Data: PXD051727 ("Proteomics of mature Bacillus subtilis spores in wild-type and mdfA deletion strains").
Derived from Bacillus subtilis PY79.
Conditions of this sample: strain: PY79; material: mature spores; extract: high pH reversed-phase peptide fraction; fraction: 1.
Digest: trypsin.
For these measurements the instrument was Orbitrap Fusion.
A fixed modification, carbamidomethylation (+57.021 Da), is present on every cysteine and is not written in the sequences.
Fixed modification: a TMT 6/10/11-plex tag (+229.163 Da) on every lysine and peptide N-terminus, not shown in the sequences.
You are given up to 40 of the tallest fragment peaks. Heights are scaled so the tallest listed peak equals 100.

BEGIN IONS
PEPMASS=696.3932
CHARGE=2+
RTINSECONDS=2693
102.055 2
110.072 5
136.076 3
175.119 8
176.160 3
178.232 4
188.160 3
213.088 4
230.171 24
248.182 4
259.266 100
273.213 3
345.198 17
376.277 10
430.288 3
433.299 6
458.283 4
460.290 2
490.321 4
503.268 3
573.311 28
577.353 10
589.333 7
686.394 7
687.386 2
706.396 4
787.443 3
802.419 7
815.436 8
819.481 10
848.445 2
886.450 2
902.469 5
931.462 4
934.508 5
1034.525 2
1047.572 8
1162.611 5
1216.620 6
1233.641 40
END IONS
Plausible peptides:
- DIDLESGGK (confidence 0.99)
Mods: only the fixed ones
Chemical formula: C54[13C]8H104N12[15N]2O21
Mass error: +0.6 ppm
Share of listed intensity explained: 40%
Backbone bonds with an ion: 8 of 8
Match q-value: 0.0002
Protein match: Putative lipoprotein YerB (yerB, O34968)
Residues: 267-275
Taxon: Bacillus subtilis
Order not fixed by the main ion series: none
Peaks accounted for: imm(E) (102.055), intact tag (230.171), b1 (345.198), y1 (376.277), a2 (430.288), y2 (433.299), b2 (458.283), y3 (490.321), b3 (573.311), y4 (577.353), b4 (686.394), prec-H2O^2 (687.386), y5 (706.396), a5 (787.443), b5 (815.436), y6 (819.481), b6 (902.469), y7 (934.508)
Likely co-fragmented peptide: DSAAIDEITAR (2+, m/z 695.87): y1 (175.119), y4 (460.290), b3 (503.268), y5 (589.333), b6 (802.419), b7 (931.462)